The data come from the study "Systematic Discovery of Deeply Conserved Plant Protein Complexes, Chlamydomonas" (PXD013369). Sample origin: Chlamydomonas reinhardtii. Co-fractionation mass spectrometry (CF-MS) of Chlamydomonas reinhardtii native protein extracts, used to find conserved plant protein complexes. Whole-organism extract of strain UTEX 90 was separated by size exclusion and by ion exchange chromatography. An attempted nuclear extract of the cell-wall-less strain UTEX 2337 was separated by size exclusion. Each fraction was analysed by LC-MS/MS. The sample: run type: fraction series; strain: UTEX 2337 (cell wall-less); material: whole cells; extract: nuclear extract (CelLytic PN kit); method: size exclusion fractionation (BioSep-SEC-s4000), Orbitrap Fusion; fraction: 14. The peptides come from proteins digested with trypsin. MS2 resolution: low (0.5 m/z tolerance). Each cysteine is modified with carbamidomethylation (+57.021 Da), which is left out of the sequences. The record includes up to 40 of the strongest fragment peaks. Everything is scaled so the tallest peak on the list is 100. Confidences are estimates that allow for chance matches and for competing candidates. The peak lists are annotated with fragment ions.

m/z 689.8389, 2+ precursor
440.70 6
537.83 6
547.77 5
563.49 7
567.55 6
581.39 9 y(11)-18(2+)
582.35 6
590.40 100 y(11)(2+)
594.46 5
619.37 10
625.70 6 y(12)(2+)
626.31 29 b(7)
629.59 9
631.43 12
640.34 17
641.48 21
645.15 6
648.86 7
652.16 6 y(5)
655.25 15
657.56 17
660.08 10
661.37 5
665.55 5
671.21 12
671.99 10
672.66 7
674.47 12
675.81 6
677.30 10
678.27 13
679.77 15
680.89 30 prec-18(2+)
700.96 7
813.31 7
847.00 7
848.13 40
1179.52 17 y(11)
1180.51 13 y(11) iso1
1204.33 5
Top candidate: KAPSGQGTNTFDR
Probability correct: 98%
Modifications: none
Calculated mass: 1377.6637 Da
Explained intensity: 39%
Cleavages seen: 4 of 12
Organism: Chlamydomonas reinhardtii
Measured neutral mass: 1377.663 Da